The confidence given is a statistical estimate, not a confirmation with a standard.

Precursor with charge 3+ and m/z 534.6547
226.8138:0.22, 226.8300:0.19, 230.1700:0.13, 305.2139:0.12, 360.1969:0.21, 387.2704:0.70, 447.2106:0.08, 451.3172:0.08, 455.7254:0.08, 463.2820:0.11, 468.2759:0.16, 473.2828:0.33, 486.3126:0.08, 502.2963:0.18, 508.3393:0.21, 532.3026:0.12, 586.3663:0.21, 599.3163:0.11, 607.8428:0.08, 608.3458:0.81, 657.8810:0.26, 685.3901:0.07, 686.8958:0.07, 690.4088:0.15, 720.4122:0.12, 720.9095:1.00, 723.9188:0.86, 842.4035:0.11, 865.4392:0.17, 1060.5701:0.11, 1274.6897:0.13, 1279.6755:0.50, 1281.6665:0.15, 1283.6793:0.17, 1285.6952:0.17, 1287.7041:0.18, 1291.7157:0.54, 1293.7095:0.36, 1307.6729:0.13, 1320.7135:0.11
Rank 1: (+304.21)-K(+304.21)AYEDVIR
Confidence: 0.99
PTMs: a TMTpro tag on the N-terminus and a TMTpro tag on K1
Elemental formula: C60[13C]14H122N14[15N]4O20
Share of listed intensity explained: 24%
Backbone bonds with an ion: 5 of 7
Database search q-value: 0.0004
From protein: Uncharacterized protein (Bd2932, Q6MJ51)
Taxon: Bdellovibrio bacteriovorus
Precursor neutral mass: 1600.942 Da
Residues whose order the peaks leave open: A2-Y3, I7-R8
Annotation: {"387.2704": "y3", "502.2963": "y4", "865.4392": "y7", "486.3126": "b3^2+", "608.3458": "b5^2+", "657.8810": "b6^2+", "305.2139": "cleaved tag"}

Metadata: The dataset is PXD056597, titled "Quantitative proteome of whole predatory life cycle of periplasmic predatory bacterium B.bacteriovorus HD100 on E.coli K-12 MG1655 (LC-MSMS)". In terms of species, the sample is from Bdellovibrio bacteriovorus HD100. The sample: strain: HD100 and K-12 MG1655; material: cell pellet; genotype: wild type; medium: Ca/HEPES buffer. The enzyme used for digestion was trypsin. Recorded on Orbitrap Fusion Lumos.